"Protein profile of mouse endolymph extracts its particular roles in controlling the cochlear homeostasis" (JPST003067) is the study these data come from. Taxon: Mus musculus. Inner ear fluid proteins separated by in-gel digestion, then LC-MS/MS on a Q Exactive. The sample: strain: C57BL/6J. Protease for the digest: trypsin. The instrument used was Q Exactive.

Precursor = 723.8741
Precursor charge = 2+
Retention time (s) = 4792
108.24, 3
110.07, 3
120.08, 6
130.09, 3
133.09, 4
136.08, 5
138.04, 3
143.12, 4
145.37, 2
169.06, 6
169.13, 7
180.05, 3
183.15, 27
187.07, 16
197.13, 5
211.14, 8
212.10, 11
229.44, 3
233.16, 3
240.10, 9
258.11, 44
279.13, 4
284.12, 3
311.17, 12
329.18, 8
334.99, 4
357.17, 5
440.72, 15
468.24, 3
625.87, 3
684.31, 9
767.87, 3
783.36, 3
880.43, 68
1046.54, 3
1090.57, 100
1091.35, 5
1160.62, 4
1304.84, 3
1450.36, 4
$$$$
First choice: EGAVPIPVTC(cam)FTR
Confidence in the match: high, 85%
Modified residues: carbamidomethylation on C10
Monoisotopic mass: 1445.7337 Da
Mass error: -0.0 ppm
Intensity explained: 77%
Bonds covered: 5 of 12
Protein match: Cochlin (Coch, Q62507)
Marked peaks:
120.08  imm(F)
169.06  b2-H2O
169.13  int VP-CO
183.15  int PI-CO
187.07  b2
197.13  int VP
211.14  int PI
240.10  b3-H2O
258.11  b3
329.18  a4
357.17  b4
440.72  y7^2
684.31  y5
880.43  y7
1090.57  y9